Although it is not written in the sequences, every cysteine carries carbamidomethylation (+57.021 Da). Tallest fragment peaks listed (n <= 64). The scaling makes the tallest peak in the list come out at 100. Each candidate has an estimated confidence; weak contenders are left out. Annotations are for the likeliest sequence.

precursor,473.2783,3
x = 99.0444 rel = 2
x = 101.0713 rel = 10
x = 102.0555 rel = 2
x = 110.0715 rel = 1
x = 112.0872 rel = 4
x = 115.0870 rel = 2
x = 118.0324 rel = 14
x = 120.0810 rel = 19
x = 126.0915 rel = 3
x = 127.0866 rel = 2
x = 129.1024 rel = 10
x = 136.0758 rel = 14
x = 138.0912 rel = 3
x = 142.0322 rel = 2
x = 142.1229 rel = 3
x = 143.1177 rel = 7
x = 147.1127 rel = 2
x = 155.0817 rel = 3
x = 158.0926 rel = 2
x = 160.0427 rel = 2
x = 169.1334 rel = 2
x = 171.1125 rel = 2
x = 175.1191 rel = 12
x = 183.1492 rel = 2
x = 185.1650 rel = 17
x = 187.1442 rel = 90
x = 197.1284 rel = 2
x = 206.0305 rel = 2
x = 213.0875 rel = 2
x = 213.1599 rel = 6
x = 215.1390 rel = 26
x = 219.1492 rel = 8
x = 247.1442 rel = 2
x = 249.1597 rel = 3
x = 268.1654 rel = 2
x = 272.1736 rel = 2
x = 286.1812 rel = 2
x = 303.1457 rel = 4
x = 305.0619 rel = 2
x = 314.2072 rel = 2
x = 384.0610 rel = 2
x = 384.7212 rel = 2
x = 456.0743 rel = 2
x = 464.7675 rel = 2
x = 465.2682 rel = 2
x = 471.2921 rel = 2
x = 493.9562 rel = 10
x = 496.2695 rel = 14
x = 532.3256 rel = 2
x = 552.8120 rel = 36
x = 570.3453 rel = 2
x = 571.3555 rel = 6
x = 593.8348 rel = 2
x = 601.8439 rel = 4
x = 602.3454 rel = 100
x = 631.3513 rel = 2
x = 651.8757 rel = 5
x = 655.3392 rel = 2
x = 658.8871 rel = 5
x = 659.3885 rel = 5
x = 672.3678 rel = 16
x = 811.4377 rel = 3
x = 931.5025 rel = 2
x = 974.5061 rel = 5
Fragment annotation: {"175.1191": "y1 +R", "672.3678": "y5", "496.2695": "y7^2 +YR", "552.8120": "y8^2 +L", "602.3454": "y9^2 +V", "658.8871": "y10^2 +L", "215.1390": "b2 +TL", "314.2072": "b3 +V", "158.0926": "y1-NH3", "655.3392": "y5-NH3", "811.4377": "y6-NH3", "974.5061": "y7-NH3", "593.8348": "y9-NH3^2", "197.1284": "b2-H2O", "187.1442": "a2", "185.1650": "internal-LV-CO", "213.1599": "internal-LV", "532.3256": "internal-VLYR", "102.0555": "immonium E", "112.0872": "immonium R-NH3", "126.0915": "immonium K(ac)-NH3", "136.0758": "immonium Y", "143.1177": "immonium K(ac)", "659.3885": "y10^2 isotope"}
Sequence: TLVLYRPTK(ac)ER
Confidence: fairly high
Modified residues: acetylation on K9
Elemental formula: C64H108N18O18
Theoretical neutral mass: 1416.8089 Da
Error: +2.9 ppm
Backbone bonds with an ion: 6 of 10
Observed mass: 1416.813 Da
Order taken from the database: Y5-R6, P7-E10

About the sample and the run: Experimental condition: method: data-dependent acquisition. Proteins were cut into peptides with trypsin. How were the ions fragmented? By HCD.